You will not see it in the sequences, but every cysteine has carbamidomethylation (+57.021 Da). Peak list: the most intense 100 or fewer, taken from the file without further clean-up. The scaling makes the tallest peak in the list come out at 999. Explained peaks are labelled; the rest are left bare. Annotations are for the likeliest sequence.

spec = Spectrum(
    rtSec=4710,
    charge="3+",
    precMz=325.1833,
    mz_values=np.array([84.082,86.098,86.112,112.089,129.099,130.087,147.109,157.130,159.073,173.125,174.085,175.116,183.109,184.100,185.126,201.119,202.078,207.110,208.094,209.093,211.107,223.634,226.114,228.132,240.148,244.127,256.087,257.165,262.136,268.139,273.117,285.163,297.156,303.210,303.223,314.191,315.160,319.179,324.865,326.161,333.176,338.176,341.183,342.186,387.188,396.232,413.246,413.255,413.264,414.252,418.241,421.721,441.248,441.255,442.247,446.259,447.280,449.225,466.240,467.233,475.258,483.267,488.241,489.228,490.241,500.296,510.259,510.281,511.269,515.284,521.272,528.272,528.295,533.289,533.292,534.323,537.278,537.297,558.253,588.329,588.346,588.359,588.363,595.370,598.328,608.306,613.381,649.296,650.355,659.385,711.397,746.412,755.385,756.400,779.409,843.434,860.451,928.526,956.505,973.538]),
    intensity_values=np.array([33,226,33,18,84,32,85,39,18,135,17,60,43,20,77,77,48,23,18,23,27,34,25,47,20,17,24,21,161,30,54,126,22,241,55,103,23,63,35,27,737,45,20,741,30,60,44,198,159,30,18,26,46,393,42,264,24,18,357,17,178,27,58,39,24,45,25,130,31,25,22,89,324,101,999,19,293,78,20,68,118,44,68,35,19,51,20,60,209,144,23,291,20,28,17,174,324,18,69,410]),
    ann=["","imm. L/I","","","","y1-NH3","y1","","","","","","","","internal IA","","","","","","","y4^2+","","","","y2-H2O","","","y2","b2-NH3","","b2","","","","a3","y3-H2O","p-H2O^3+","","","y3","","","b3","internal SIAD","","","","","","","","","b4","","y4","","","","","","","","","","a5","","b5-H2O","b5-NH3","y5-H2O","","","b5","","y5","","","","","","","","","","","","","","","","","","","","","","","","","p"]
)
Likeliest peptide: RQGVSIADK
Posterior probability: 99%
PTMs: none
Chemical formula: C40H72N14O14
Bonds covered: 7 of 8
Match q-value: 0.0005
Organism: Helicobacter pylori
Measured neutral mass: 972.528 Da
Order taken from the database: R1-Q2

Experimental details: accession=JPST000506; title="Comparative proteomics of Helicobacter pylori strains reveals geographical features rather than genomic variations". The sample: organism: Helicobacter pylori. Peptides were produced with trypsin as the protease.